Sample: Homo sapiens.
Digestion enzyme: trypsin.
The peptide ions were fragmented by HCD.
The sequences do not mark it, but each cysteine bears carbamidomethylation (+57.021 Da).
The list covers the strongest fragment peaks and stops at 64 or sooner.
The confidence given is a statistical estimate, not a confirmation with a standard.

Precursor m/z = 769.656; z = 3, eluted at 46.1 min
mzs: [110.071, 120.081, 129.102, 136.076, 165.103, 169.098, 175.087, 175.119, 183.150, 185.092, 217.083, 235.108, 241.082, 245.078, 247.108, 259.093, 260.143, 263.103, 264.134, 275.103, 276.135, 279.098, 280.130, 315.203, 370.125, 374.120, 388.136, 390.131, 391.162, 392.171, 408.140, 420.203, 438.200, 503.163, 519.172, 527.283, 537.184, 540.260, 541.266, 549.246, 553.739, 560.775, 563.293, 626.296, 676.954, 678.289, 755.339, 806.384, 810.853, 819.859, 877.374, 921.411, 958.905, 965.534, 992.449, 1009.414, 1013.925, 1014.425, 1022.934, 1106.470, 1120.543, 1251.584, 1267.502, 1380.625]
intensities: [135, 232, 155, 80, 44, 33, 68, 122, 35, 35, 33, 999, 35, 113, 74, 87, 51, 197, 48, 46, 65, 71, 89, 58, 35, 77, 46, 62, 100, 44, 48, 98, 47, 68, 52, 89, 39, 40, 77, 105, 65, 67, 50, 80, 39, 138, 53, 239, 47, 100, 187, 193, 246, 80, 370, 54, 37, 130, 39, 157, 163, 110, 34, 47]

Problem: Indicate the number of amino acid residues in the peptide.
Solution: The peptide has 18 residues.

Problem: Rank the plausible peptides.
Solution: DFQYN[+0.9840]EEEMKADKEEMNR 99%

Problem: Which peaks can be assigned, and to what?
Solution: 120.081 -> F immonium; 136.076 -> Y immonium; 175.119 -> y1; 217.083 -> int. N[+0.9840]E-CO; 235.108 -> a2; 241.082 -> int. EE-H2O; 245.078 -> int. N[+0.9840]E; 259.093 -> int. EE; 260.143 -> int. MK; 263.103 -> b2; 276.135 -> int. FQ; 279.098 -> int. YN[+0.9840]; 370.125 -> int. EEE-H2O; 374.120 -> int. N[+0.9840]EE; 388.136 -> int. EEE; 390.131 -> int. EEM; 391.162 -> b3; 408.140 -> int. YN[+0.9840]E; 420.203 -> y3; 503.163 -> int. N[+0.9840]EEE; 537.184 -> int. YN[+0.9840]EE; 549.246 -> y4; 560.775 -> y9²⁺; 626.296 -> y10²⁺; 678.289 -> y5; 755.339 -> y12²⁺; 806.384 -> y6; 810.853 -> y13-H2O²⁺; 819.859 -> y13²⁺; 877.374 -> y14²⁺; 921.411 -> y7; 958.905 -> y15²⁺; 992.449 -> y8; 1013.925 -> y16-H2O²⁺; 1014.425 -> y16-NH3²⁺; 1022.934 -> y16²⁺; 1120.543 -> y9; 1251.584 -> y10; 1380.625 -> y11

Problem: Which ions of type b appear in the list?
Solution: b2 and b3.

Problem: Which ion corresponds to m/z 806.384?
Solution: Ion: y6. m/z: 806.384. Corresponds to the last 6 residues (KEEMNR), charge 1+.

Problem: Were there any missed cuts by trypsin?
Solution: After K10 and K13; 2 in total.

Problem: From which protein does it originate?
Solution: V-type proton ATPase subunit C 1 (ATP6V1C1, P21283), residues 250 to 267.